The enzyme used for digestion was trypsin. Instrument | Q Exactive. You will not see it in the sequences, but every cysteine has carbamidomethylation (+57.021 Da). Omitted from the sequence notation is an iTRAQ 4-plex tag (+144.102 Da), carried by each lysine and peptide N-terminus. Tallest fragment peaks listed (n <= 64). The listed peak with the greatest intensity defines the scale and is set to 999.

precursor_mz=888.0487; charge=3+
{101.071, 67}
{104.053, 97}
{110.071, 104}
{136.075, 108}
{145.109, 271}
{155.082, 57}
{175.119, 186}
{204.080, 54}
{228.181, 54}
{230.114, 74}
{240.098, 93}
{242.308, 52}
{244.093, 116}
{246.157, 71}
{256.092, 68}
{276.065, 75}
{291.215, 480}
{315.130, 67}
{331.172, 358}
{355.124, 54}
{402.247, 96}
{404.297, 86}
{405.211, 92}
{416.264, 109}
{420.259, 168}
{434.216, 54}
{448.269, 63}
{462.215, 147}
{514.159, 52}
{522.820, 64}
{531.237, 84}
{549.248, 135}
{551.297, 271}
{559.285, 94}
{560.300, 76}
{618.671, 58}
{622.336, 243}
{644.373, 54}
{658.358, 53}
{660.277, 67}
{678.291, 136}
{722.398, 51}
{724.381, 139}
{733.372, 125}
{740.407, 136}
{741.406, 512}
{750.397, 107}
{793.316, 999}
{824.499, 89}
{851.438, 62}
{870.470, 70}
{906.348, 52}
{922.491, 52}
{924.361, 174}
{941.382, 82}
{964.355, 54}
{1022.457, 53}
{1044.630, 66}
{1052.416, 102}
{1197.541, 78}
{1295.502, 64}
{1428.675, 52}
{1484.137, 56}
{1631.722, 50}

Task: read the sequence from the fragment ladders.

Precursor (3+) at m/z 888.0487: neutral mass 2661.124 Da.

Beginning at water plus a proton (19.018), read the y ions from the C-terminus:
y1 291.215: +272.197 = K(+144.10)
y2 420.259: +129.044 = E
y3 551.297: +131.038 = M
y4 622.336: +71.039 = A
y5 750.397: +128.061 = Q
y6 851.438: +101.041 = T
y7 922.491: +71.053 = A
y9 1197.541: +275.050 = possibly C(+57.02) + D (order not shown)
Between the last y ion and the whole peptide (MH+): 1464.59 = a stretch that the mass alone does not identify

b ladder (N-terminus first), start = proton (1.007):
b? 331.172: +330.165 = possibly W, or A + D, or E + G, after taking off the terminal +144.10 (order not shown)
b? 462.215: +131.043 = M
b? 549.248: +87.033 = S
b? 678.291: +129.043 = E
b? 793.316: +115.025 = D
b? 924.361: +131.045 = M
b? 1052.416: +128.055 = Q
b? 1295.502: +243.086 = possibly D + Q, or E + N, or G + W (order not shown)

From b 1295.502, y 1197.541 and the neutral mass: 170.10 = possibly A + V, or G + L/I (order not shown)

Combined: {330.165}MSEDMQ{243.086}{170.10}{275.050}ATQAMEK. These steps give only the mass of each gap.

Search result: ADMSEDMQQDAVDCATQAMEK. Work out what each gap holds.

330.165: (itraq4)-AD, 330.166 by calculation
243.086: QD, 243.086 by calculation
170.10: AV, 170.106 by calculation
275.050: DC(cam), 275.058 by calculation
Total: 2661.127 Da calculated, 2661.124 Da from the precursor.

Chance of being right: 0.99
Annotation: Q immonium at 101.07; M immonium at 104.05; intact tag at 145.11; internal TQ at 230.11; internal QD at 244.09; internal DC at 276.07; y1 at 291.22; internal QDA at 315.13; b2 at 331.17; y2-H2O at 402.25; y2 at 420.26; a3 at 434.22; b3 at 462.22; b4-H2O at 531.24; b4 at 549.25; y3 at 551.30; y4 at 622.34; b5-H2O at 660.28; b5 at 678.29; y5-NH3 at 733.37; y5 at 750.40; b6 at 793.32; y6 at 851.44; b7-H2O at 906.35; y7 at 922.49; b7 at 924.36; b8 at 1052.42; y9 at 1197.54; b10 at 1295.50